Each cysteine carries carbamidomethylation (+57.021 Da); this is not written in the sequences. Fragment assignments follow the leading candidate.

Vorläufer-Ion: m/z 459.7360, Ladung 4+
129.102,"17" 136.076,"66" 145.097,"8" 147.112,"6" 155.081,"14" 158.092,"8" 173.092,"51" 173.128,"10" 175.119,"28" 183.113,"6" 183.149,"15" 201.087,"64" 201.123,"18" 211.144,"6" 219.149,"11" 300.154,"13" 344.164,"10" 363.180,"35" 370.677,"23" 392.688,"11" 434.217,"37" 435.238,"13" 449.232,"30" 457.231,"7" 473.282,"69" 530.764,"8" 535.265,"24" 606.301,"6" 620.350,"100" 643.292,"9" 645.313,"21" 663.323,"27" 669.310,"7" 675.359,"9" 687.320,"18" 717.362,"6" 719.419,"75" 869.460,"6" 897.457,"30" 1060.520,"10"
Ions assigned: y(1)+ at 175.12 | y(3)+ at 363.18 | y(4)+ at 434.22 | y(5)+ at 535.27 | y(6)+ at 606.30 | y(7)+ at 663.32 | b(3)+ at 457.23 | b(5)+ at 687.32 | b(5)++ at 344.16 | b(6)++ at 392.69 | b(7)+ at 897.46 | b(7)++ at 449.23 | b(8)+ at 1060.52 | b(8)++ at 530.76 | y(1)-NH3+ at 158.09 | y(7)-H2O+ at 645.31 | b(5)-H2O+ at 669.31 | a(7)+ at 869.46 | internal-AT-CO at 145.10 | internal-AT-H2O at 155.08 | internal-AT at 173.09 | internal-PL-CO at 183.15 | internal-PL at 211.14 | immonium Y at 136.08
Ranking:
* RYHETPLYLGATAGMR | firm
Modified residues: none | Mass error: +0.0 ppm | Backbone bonds with an ion: 11 of 15 | Protein's organism: Dicentrarchus labrax | Order taken from the database: R1-H3, E4-T5, G14-M15
Likely also present: AEVFGQLR, charge 2, m/z 460.25; its peaks: b(2)+ at 201.09 | b(3)+ at 300.15 | y(4)+ at 473.28 | y(5)+ at 620.35 | y(6)+ at 719.42

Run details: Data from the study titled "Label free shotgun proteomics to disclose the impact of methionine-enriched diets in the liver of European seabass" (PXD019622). The sample under study is from Dicentrarchus labrax. Recorded for this sample: material: liver; time: 85 days of feeding. Digestion enzyme: trypsin. The peptides were measured on Q Exactive.